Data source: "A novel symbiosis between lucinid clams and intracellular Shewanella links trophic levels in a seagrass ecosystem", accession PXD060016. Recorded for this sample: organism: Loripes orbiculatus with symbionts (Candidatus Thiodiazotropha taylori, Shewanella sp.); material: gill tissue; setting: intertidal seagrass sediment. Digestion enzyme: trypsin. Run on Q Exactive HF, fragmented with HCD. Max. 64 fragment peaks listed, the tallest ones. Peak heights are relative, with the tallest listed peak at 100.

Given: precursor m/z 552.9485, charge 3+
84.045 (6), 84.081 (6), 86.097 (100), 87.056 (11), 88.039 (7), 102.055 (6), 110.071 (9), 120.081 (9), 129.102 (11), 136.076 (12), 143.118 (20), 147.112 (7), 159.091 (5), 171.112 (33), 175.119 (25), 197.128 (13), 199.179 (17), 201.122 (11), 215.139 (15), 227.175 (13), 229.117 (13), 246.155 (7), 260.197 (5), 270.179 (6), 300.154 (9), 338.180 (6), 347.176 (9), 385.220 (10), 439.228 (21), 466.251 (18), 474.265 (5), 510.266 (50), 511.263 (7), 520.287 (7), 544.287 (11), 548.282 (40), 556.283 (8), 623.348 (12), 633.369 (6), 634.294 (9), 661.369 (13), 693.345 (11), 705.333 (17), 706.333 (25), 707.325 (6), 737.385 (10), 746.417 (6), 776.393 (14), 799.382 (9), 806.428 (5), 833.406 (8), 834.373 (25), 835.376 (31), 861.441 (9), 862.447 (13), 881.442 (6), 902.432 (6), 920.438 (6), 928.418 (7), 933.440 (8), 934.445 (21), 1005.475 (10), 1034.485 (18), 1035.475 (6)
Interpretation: RVEYIDGSNLATYR
Probability: 0.99
Alternatives: n/a
Modifications: none
Theoretical neutral mass: 1655.8267 Da
Precursor mass error: -1.8 ppm
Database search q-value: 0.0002
Neutral mass: 1655.824 Da
Residues the ladder does not order: R1-E3
Fragment ions: 175.119 y(1) | 338.180 y(2) | 439.228 y(3) | 510.266 y(4) | 623.348 y(5) | 737.385 y(6) | 881.442 y(8) | 385.220 b(3) | 548.282 b(4) | 661.369 b(5) | 776.393 b(6) | 833.406 b(7) | 920.438 b(8) | 1034.485 b(9) | 806.428 y(7)-H2O | 120.081 b(2)-NH3++ | 902.432 b(8)-H2O | 520.287 a(4) | 633.369 a(5) | 201.122 int. VE-CO | 229.117 int. VE | 84.045 immonium E-H2O | 86.097 immonium L/I | 87.056 immonium N | 88.039 immonium D | 102.055 immonium E | 136.076 immonium Y
Probably mixed in: VAVEAC[Carbamidomethyl]VEAR [z=2] - 171.112 b(2) | 246.155 y(2) | 270.179 b(3) | 474.265 y(4) | 634.294 y(5) | 705.333 y(6) | 834.373 y(7) | 933.440 y(8)